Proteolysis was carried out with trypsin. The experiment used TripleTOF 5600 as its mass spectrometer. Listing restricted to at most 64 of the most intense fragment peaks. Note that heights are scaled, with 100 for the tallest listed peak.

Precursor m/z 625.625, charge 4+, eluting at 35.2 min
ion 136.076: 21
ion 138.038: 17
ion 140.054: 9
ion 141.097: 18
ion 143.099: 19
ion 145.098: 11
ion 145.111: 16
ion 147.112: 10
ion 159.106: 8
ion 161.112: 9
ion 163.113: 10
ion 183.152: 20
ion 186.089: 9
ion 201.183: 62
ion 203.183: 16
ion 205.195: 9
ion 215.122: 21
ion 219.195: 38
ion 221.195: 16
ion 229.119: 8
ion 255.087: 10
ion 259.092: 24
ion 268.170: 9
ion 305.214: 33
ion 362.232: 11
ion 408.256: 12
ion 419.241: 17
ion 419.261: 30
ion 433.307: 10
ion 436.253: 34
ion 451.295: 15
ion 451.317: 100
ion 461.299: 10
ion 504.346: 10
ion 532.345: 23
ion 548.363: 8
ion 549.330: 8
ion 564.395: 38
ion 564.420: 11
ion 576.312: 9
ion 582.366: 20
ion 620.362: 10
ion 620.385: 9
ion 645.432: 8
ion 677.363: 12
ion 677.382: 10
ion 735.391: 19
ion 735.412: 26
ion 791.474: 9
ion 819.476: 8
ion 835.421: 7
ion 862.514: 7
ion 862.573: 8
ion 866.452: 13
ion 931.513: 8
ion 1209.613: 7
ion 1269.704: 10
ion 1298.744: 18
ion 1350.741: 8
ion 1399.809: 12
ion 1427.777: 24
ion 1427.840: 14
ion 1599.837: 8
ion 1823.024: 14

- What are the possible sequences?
  (+304.21)-MLADMK(+304.21)EPIGQILK(+304.21) (99%)

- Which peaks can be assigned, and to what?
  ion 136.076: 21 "unknown"
ion 138.038: 17 "unknown"
ion 140.054: 9 "unknown"
ion 141.097: 18 "unknown"
ion 143.099: 19 "unknown"
ion 145.098: 11 "unknown"
ion 145.111: 16 "unknown"
ion 147.112: 10 "unknown"
ion 159.106: 8 "unknown"
ion 161.112: 9 "unknown"
ion 163.113: 10 "unknown"
ion 183.152: 20 "unknown"
ion 186.089: 9 "unknown"
ion 201.183: 62 "unknown"
ion 203.183: 16 "unknown"
ion 205.195: 9 "unknown"
ion 215.122: 21 "unknown"
ion 219.195: 38 "unknown"
ion 221.195: 16 "unknown"
ion 229.119: 8 "unknown"
ion 255.087: 10 "unknown"
ion 259.092: 24 "unknown"
ion 268.170: 9 "unknown"
ion 305.214: 33 "cleaved tag"
ion 362.232: 11 "unknown"
ion 408.256: 12 "a1"
ion 419.241: 17 "unknown"
ion 419.261: 30 "unknown"
ion 433.307: 10 "y1-H2O"
ion 436.253: 34 "b1"
ion 451.295: 15 "unknown"
ion 451.317: 100 "y1"
ion 461.299: 10 "unknown"
ion 504.346: 10 "unknown"
ion 532.345: 23 "unknown"
ion 548.363: 8 "unknown"
ion 549.330: 8 "b2"
ion 564.395: 38 "y2"
ion 564.420: 11 "unknown"
ion 576.312: 9 "unknown"
ion 582.366: 20 "unknown"
ion 620.362: 10 "unknown"
ion 620.385: 9 "b3"
ion 645.432: 8 "unknown"
ion 677.363: 12 "unknown"
ion 677.382: 10 "unknown"
ion 735.391: 19 "b4"
ion 735.412: 26 "unknown"
ion 791.474: 9 "unknown"
ion 819.476: 8 "b9(2+)"
ion 835.421: 7 "unknown"
ion 862.514: 7 "unknown"
ion 862.573: 8 "y5"
ion 866.452: 13 "b5"
ion 931.513: 8 "unknown"
ion 1209.613: 7 "unknown"
ion 1269.704: 10 "unknown"
ion 1298.744: 18 "b6"
ion 1350.741: 8 "unknown"
ion 1399.809: 12 "unknown"
ion 1427.777: 24 "b7"
ion 1427.840: 14 "unknown"
ion 1599.837: 8 "unknown"
ion 1823.024: 14 "b11"

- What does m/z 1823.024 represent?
  The ion b11 gives the peak at m/z 1823.024; it corresponds to the first 11 residues (MLADMKEPIGQ), charge 1+.

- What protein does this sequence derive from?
  Delta-1-pyrroline-5-carboxylate synthase (Ahy_B04g072623, A0A444ZNE3), residues 413 to 426; it is shared, with other genes numbering 1.

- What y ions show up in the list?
  y1, y2 and y5.